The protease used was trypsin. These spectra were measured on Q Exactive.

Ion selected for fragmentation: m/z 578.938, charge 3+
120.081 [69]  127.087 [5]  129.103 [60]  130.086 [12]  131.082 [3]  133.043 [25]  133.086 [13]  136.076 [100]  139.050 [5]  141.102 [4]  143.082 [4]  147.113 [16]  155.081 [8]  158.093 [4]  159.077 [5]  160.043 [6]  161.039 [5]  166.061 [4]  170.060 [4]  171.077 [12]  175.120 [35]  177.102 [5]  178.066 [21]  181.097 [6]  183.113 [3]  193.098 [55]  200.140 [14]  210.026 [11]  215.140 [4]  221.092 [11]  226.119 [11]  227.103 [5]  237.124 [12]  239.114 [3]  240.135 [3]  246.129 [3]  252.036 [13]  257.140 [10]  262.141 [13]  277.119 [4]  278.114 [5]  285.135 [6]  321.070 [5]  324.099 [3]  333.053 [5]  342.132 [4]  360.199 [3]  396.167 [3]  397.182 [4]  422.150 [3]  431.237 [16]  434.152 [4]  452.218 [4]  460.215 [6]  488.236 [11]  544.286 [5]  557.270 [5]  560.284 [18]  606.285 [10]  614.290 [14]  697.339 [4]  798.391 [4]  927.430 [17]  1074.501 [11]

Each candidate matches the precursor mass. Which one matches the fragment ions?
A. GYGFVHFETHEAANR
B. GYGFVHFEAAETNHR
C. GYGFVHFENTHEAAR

Result: A, GYGFVHFETHEAANR. Ion types: b and y; matched: 11 for A, 7 for B and 7 for C.

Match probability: 0.99
Assigned peaks: 175.120 = y_1, 360.199 = y_3, 431.237 = y_4, 560.284 = y_5, 697.339 = y_6, 798.391 = y_7, 927.430 = y_8, 1074.501 = y_9, 606.285 = y_10++, 221.092 = b_2, 278.114 = b_3, 158.093 = y_1-NH3, 460.215 = b_8-H2O++, 193.098 = a_2, 143.082 = internal AA, 239.114 = internal TH, 257.140 = internal HF-CO, 277.119 = internal FE, 285.135 = internal HF, 120.081 = imm. F, 136.076 = imm. Y